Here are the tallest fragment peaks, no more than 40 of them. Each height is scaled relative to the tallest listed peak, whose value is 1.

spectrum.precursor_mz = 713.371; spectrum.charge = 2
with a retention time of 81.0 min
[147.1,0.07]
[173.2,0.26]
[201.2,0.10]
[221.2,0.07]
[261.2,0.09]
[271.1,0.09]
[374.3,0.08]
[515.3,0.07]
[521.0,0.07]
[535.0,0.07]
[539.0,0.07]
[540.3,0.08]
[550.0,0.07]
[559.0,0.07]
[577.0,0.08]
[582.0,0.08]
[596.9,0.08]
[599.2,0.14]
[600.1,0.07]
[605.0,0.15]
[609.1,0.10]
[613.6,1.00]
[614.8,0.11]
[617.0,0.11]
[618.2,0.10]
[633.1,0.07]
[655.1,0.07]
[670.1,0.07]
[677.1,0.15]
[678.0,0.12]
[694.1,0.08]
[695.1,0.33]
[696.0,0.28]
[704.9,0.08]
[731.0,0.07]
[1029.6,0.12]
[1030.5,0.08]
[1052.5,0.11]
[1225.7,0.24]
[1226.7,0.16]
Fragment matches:
- 147.1: y(1) +K
- 261.2: y(2) +N
- 374.3: y(3) +L
- 1029.6: y(9)
- 515.3: y(9)²⁺
- 1225.7: y(11) +PV
- 613.6: y(11)²⁺
- 670.1: y(12)²⁺ +L
- 201.2: b(2) +SL
- 1052.5: b(10)
- 173.2: a(2)
- 1030.5: y(9)+i
- 1226.7: y(11)+i
Suggested sequence: SLPVGNTVFDLNK + a sodium ion in place of a proton (+21.982 Da) (site open) 90%
Observed mass: 1424.727 Da

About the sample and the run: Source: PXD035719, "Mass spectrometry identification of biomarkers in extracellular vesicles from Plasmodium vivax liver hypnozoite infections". Digested with trypsin. Fragmentation: HCD; instrument: Orbitrap Fusion Lumos. Fragments were measured at unit resolution, so match them within 0.5 m/z.